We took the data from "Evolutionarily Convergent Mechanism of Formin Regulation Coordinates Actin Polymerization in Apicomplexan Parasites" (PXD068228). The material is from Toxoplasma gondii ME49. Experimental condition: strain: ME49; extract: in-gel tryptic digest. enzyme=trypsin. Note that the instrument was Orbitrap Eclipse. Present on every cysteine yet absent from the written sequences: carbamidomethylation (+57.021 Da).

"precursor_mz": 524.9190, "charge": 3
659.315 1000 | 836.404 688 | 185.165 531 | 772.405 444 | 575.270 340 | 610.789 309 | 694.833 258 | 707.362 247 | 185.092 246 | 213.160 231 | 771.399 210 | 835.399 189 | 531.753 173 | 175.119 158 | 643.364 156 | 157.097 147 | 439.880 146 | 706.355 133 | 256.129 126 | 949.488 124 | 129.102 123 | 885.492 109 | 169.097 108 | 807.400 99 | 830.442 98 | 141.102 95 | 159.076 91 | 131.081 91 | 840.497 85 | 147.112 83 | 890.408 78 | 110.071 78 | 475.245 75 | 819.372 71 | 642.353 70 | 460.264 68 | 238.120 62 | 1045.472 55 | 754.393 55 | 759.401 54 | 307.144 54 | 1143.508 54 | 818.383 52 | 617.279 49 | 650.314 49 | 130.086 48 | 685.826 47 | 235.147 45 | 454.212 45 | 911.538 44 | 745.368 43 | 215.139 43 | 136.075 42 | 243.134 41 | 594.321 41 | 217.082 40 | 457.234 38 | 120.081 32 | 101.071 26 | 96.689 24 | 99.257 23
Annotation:
175.119: y(1) +R
460.264: y(3) +RE
818.383: y(6) +QDD
531.753: y(8)^2 +PF
575.270: y(9)^2 +S
610.789: y(10)^2 +A
659.315: y(11)^2 +P
439.880: y(11)^3
694.833: y(12)^2 +A
185.092: b(2) +SP
256.129: b(3) +A
1045.472: y(8)-17
650.314: y(11)-18^2
685.826: y(12)-18^2
238.120: b(3)-18
157.097: a(2)
101.071: immonium Q
120.081: immonium F
Peptide: SPAPASPFQDDRER (0.99)
Modified residues: none; Formula: C66H101N21O24; Monoisotopic mass: 1571.7328 Da; Mass error: +1.5 ppm; Share of listed intensity explained: 39%; Cleavages seen: 8 of 13; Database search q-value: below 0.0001